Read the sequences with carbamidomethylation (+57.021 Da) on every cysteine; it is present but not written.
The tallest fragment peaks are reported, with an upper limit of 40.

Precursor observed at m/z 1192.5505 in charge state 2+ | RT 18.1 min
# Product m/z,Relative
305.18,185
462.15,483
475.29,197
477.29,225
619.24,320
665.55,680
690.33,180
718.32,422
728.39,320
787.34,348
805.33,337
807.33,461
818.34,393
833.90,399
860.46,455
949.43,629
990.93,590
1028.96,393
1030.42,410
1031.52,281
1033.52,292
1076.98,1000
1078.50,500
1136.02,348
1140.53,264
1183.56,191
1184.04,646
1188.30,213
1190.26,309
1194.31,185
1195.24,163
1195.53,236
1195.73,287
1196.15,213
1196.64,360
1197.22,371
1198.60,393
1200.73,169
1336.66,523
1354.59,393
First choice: DVLCTESGWPHAGDNNGVAVASK
Certainty: 90%
Mods: only the fixed ones
Error: +0.1 ppm
Share of listed intensity explained: 40%
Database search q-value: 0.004
Measured neutral mass: 2383.086 Da
Stretches of unproven order: D1-L3, C4-E6, S7-W9, P10-A12, G13-V18, A21-K23
Annotation: 305.18 = y3, 475.29 = y5, 718.32 = b6, 728.39 = y8-NH3, 787.34 = b7-H2O, 833.90 = y17++, 990.93 = b19++, 1028.96 = y20++, 1030.42 = b9-H2O, 1031.52 = y11, 1076.98 = y21-NH3++, 1183.56 = precursor-H2O++, 1184.04 = precursor-NH3++, 1336.66 = y14

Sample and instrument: The study's record names Pichia kudriavzevii and Pichia kluyveri. Sample details: material: cells from culture; treatment: mono-culture. Proteolytic enzyme: trypsin. Acquired on timsTOF Pro.